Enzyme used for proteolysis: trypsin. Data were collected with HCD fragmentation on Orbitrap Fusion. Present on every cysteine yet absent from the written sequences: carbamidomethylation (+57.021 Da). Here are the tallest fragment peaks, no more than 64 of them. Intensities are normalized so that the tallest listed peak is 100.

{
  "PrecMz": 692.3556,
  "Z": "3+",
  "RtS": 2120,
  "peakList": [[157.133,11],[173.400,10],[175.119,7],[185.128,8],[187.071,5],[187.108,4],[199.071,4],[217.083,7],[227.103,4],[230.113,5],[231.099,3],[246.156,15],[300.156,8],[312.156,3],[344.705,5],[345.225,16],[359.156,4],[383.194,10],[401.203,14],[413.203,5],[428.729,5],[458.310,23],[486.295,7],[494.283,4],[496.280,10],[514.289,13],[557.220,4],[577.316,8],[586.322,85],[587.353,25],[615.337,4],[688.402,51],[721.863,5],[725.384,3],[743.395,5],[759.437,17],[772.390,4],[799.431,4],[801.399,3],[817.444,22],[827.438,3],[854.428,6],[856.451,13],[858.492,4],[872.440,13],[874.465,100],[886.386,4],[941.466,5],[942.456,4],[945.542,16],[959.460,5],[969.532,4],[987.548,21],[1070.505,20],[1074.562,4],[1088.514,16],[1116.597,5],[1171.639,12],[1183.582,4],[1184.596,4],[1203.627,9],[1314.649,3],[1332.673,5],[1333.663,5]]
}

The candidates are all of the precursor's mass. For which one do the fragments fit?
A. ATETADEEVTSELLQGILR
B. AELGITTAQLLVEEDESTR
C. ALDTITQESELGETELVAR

C
Matched b and y ions by option: 2 for A, 1 for B and 22 for C.

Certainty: 99%
Assigned peaks:
ion	m/z
y8	874.465
y6	688.402
y5	587.353
y4	458.310
y7	817.444
y9	987.548
b10-H2O	1070.505
b10	1088.514
y3	345.225
y2	246.156
b4	401.203
y8-H2O	856.451
b5	514.289
b8	872.440
a2	157.133
b4-H2O	383.194
b5-H2O	496.280
y11	1203.627
b2	185.128
b3	300.156
y1	175.119
a5	486.295
internal-DT	217.083
b8-H2O	854.428
b9-H2O	941.466
b7	743.395
internal-GE	187.071
y10	1116.597
y13-H2O^2+	721.863
y12	1332.673
y6^2+	344.705
internal-TQ	230.113
y8-H2O^2+	428.729
internal-TQE	359.156
b6	615.337
y7-H2O	799.431
y9^2+	494.283
y9-H2O	969.532
y14-H2O^2+	772.390
internal-DT-H2O	199.071
b11-H2O	1183.582
internal-ET	231.099
y12-H2O	1314.649
b7-H2O	725.384